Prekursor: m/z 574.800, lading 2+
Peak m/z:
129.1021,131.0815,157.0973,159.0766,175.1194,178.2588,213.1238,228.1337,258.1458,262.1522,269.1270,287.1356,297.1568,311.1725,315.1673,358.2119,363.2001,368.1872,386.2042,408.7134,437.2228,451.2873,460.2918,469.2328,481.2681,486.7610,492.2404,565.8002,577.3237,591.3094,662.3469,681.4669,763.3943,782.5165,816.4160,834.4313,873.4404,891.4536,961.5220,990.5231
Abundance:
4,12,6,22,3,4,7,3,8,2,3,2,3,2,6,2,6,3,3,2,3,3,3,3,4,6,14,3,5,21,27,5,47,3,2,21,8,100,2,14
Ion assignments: y_1 = 175.1194, y_2 = 262.1522, y_3 = 363.2001, y_4 = 492.2404, y_5 = 591.3094, y_6 = 662.3469, y_7 = 763.3943, y_8 = 834.4313, y_9 = 891.4536, y_10 = 990.5231, b_2 = 159.0766, b_3 = 258.1458, b_4 = 315.1673, b_5 = 386.2042, y_8-H2O = 816.4160, y_8-H2O^2 = 408.7134, y_9-H2O = 873.4404, y_9-H2O^2 = 437.2228, y_10-H2O^2 = 486.7610, b_4-H2O = 297.1568, a_2 = 131.0815, a_5 = 358.2119, prec-H2O^2 = 565.8002, int VG-CO = 129.1021, int VG = 157.0973, int AVG = 228.1337
Peptide matches:
#1 SAVGATAVETSR (prob. 99%)
Modified residues: none; Chemical formula: C46H81N15O19; Theoretical neutral mass: 1147.5833 Da; Bonds covered: 10 of 11; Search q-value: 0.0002; Protein match: Ankyrin repeat domain-containing protein SOWAHD (SOWAHD, A6NJG2); Location: 270-281; Order taken from the database: S1-A2

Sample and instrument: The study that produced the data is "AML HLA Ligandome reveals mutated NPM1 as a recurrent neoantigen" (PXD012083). Organism of origin: Homo sapiens. The study profiles HLA class I and class II (HLA-DR) ligandomes of primary acute myeloid leukemia tumor samples and two AML cell lines to look for endogenous neoantigens from recurrent shared mutations such as NPM1. Thirteen patient PBMC samples were each measured three times with complementary acquisition methods on an Orbitrap Elite, and the cell lines were measured on a Fusion Lumos. Sample details: clinical group: acute myeloid leukemia; extract: HLA-bound peptides (immunoprecipitation). Enzyme: none (no digestion step). Acquired with HCD fragmentation.